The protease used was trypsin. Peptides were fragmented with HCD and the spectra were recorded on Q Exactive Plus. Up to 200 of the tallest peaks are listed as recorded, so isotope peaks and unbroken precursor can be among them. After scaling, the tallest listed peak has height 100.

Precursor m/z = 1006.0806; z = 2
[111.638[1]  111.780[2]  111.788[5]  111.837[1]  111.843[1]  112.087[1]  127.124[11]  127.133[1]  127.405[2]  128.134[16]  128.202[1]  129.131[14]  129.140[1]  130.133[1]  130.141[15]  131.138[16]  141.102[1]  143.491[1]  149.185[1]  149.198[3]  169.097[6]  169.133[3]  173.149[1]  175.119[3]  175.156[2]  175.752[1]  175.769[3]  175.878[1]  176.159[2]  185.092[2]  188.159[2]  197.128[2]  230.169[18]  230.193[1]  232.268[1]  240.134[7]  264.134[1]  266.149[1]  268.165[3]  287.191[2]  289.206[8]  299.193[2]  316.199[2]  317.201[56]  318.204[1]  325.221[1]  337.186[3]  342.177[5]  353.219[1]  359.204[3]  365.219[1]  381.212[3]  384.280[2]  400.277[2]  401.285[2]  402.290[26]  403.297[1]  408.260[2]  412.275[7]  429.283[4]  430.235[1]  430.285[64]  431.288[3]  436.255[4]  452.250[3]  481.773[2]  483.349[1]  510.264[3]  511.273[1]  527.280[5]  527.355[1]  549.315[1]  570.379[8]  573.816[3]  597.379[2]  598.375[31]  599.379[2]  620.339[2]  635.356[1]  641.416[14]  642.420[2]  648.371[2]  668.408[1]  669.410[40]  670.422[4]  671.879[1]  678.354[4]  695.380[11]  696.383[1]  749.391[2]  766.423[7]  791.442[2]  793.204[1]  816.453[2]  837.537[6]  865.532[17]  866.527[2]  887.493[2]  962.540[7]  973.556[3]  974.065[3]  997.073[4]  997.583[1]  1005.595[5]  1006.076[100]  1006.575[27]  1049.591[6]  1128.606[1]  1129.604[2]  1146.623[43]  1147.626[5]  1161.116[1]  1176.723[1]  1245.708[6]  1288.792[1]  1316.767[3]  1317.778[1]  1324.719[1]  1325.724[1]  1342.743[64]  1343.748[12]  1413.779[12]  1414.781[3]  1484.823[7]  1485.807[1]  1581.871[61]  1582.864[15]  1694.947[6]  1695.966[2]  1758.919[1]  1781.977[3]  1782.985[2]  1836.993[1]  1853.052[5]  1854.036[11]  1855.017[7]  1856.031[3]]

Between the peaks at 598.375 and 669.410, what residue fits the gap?
Taking the difference yields 71.035, in agreement with alanine (A), residue mass 71.037.

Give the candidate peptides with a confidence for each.
1) (tmt)-SLPAAPVPSPVAPAPAPSR, 0.99

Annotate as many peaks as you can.
1006.076 precursor++, 1342.743 y14, 430.285 b2, 1581.871 y17, 317.201 b1, 1146.623 y12, 669.410 b5, 598.375 b4, 1006.575 precursor++ M+1, 402.290 a2, 230.169 cleaved tag, 865.532 b7, 131.138 reporter, 128.134 reporter, 130.141 reporter, 1582.864 y17 M+1, 129.131 reporter, 641.416 a5, 1413.779 y15, 1343.748 y14 M+1, 695.380 y7, 127.124 reporter, 570.379 a4, 289.206 a1, 412.275 b2-H2O, 962.540 y10, 240.134 internal PAA, 766.423 y8, 1484.823 y16, 169.097 internal PA, 1694.947 y18, 837.537 a7, 1147.626 y12 M+1, 342.177 y3-NH3, 678.354 y7-NH3, 436.255 internal PAAPV, 997.073 precursor-H2O++, 359.204 y3, 1316.767 b12, 169.133 internal PV-CO, 337.186 internal PAAP, 431.288 b2 M+1, 573.816 y12++, 381.212 internal PVPS, 1414.781 y15 M+1, 175.119 y1, 452.250 internal PSPVA, 268.165 internal APV, 510.264 y5-NH3, 599.379 b4 M+1, 481.773 y10++, 791.442 y17++, 1129.604 y12-NH3, 197.128 internal PV, 749.391 y8-NH3, 185.092 internal PS, 642.420 a5 M+1, 141.102 internal PA-CO, 671.879 y14++, 430.235 y4, 130.133 reporter, 353.219 internal LPAA, 1325.724 y14-NH3, 266.149 internal PAP, 403.297 a2 M+1, 129.140 reporter, 997.583 precursor-H2O++ M+1, 1317.778 b12 M+1, 127.133 reporter, 1128.606 y12-H2O, 318.204 b1 M+1, 696.383 y7 M+1, 112.087 imm R-NH3, 365.219 internal APVP, 511.273 y5-NH3 M+1

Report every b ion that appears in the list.
b1, b2, b4, b5, b7 and b12.

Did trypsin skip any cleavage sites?
Missed sites: 0.

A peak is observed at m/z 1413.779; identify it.
The identity of the m/z 1413.779 peak is y15: the last 15 residues (APVPSPVAPAPAPSR), charge 1+.

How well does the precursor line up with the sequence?
By calculation the m/z is 1006.0805, which means an error of +0.1 ppm.